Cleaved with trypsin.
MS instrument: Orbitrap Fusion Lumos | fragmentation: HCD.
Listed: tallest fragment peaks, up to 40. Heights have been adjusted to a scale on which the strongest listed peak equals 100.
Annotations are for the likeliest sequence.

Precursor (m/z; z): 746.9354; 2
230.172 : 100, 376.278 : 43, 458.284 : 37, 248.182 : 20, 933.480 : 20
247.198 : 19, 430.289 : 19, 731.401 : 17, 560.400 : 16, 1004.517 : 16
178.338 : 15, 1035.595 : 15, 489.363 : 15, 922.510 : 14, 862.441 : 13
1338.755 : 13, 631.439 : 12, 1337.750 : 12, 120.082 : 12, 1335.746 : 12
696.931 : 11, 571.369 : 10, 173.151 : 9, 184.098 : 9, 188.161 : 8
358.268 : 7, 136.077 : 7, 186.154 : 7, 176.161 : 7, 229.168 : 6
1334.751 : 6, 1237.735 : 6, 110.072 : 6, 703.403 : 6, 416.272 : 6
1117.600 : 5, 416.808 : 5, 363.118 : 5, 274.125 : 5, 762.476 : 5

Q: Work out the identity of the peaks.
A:
376.278 y1 +K[TMT6plex]
489.363 y2 +L
560.400 y3 +A
631.439 y4 +A
762.476 y5 +M
922.510 y6 +C[Carbamidomethyl]
1035.595 y7 +L
458.284 b1 +[TMT6plex]-K[Succinyl]
571.369 b2 +L
731.401 b3 +C[Carbamidomethyl]
862.441 b4 +M
933.480 b5 +A
1004.517 b6 +A
1117.600 b7 +L
358.268 y1-18
430.289 a1
703.403 a3
274.125 int. LC[Carbamidomethyl]
363.118 int. C[Carbamidomethyl]MA
230.172 intact tag

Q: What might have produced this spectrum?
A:
1. [TMT6plex]-K[Succinyl]LC[Carbamidomethyl]MAALK[TMT6plex] [very likely]

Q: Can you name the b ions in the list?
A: b1, b2, b3, b4, b5, b6 and b7.

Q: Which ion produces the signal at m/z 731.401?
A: The ion at m/z 731.401 is b3, corresponding to the first 3 residues (KLC), charge 1+.